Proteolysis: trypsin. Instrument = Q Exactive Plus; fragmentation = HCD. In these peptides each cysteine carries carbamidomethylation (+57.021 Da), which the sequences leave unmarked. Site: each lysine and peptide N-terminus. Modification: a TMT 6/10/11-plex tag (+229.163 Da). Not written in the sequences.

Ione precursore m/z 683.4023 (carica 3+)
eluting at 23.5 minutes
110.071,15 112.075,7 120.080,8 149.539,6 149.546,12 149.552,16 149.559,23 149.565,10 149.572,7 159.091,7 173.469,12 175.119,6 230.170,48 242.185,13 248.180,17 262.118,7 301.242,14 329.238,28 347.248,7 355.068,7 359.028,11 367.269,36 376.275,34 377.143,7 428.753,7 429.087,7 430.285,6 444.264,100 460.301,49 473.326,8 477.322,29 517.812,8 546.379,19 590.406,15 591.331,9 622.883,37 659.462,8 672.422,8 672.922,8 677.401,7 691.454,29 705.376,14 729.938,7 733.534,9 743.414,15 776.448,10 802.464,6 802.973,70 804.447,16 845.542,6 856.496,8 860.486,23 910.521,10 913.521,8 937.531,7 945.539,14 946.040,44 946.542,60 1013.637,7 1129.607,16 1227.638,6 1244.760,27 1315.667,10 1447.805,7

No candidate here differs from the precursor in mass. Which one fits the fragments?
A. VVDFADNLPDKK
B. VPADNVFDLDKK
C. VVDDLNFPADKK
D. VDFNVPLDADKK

Option D: VDFNVPLDADKK. Matches (b and y ions) = 6 for A, 7 for B, 8 for C and 17 for D.

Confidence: 99%
Ion assignments: 120.080 is F immonium; 230.170 is cleaved tag; 262.118 is int FN; 301.242 is a1; 329.238 is b1; 367.269 is y2^2+; 376.275 is y1; 377.143 is int DFN; 444.264 is b2; 460.301 is y4^2+; 517.812 is y5^2+; 591.331 is b3; 622.883 is y7^2+; 672.422 is y8^2+; 672.922 is y8^2+ 13C; 677.401 is precursor-H2O^3+; 705.376 is b4; 733.534 is y2; 776.448 is a5; 802.973 is y10^2+; 804.447 is b5; 860.486 is y11^2+; 1129.607 is b8; 1244.760 is y7; 1315.667 is b10